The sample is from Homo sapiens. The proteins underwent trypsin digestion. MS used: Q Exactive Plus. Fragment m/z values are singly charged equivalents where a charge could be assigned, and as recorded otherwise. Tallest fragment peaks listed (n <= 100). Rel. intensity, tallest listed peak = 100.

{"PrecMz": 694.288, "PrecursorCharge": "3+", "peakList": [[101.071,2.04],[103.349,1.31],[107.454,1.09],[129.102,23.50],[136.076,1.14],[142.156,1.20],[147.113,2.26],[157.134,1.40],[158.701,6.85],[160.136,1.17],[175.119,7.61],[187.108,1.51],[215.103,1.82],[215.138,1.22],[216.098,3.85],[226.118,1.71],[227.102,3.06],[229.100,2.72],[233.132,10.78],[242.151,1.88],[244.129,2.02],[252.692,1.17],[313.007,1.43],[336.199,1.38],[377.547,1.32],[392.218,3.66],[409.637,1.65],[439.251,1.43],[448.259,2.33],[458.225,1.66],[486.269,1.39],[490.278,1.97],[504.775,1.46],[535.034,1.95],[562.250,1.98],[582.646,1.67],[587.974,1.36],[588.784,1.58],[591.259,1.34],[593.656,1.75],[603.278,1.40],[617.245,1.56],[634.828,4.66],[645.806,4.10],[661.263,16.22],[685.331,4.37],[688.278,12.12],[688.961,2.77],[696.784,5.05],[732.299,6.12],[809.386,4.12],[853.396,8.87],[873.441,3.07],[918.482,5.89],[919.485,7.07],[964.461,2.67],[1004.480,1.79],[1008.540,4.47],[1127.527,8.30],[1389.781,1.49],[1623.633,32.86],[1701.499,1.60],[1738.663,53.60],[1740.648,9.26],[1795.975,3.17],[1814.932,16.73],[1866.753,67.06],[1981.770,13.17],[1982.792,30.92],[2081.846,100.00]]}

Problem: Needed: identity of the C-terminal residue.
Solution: Arginine, R.

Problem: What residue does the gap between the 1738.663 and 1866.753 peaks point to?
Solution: Observed difference: 128.090. Matching residue: lysine (K). Residue mass: 128.095.

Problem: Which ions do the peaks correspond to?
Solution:
175.119  y1 +R
853.396  y6
696.784  y10^2
732.299  y11^2 +A
1623.633  y12 +C(+57.02)
1738.663  y13 +D
1866.753  y14 +K
1981.770  y15 +D
661.263  y15^3
215.103  b2 +VD
458.225  b4 +KD
187.108  a2
688.278  parent-H2O^3
136.076  Imm-Y

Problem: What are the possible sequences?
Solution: VDKDC(+57.02)AYC(+57.02)TDEMFRDR (prob. 99%)